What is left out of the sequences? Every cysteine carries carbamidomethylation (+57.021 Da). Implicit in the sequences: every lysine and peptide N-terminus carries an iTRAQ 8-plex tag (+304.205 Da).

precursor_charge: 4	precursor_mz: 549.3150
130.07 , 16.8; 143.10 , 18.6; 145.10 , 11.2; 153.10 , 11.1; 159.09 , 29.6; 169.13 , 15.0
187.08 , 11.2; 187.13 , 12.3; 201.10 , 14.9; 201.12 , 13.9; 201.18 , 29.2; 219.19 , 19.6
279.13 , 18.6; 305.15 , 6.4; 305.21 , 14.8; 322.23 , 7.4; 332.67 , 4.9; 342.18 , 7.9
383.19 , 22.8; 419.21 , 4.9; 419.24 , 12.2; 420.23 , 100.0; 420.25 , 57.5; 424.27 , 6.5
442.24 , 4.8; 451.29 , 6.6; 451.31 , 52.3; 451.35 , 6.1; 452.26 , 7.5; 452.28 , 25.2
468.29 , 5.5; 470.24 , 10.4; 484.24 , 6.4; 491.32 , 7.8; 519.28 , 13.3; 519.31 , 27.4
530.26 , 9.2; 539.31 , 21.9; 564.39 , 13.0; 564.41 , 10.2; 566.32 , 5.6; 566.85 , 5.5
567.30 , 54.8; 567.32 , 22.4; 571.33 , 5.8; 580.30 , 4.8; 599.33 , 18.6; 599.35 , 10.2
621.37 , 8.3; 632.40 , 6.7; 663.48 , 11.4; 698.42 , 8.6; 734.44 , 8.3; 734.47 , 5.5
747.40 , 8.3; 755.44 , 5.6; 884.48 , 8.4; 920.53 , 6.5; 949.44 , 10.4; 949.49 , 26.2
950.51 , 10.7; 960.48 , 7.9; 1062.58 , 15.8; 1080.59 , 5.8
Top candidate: DFPLGDLPMLQVLK - 0.99
Elemental formula: C88[13C]14H168N22[15N]2O26S; Monoisotopic mass: 2193.2693 Da; Precursor mass error: -17.5 ppm; Matched intensity: 31%; Cleavages seen: 7 of 13; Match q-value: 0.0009; Neutral mass: 2193.231 Da; Order not shown by the fragments: P3-D6, P8-Q11
Fragment annotation:
  305.21 tag ion
  383.19 PLGD internal
  420.25 b(1)+
  451.31 y(1)+
  470.24 PMLQ internal
  539.31 a(2)+
  564.41 y(2)+
  566.85 y(7)++
  567.30 b(2)+
  663.48 y(3)+
  949.49 b(6)+
  1062.58 b(7)+

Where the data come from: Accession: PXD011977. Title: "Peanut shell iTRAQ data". Derived from Arachis hypogaea. Experimental condition: run type: fraction series; material: shell; extract: high-pH reversed-phase peptide fraction; itraq channels: mixed treatment conditions. Proteolysis: trypsin. Instrument: TripleTOF 5600.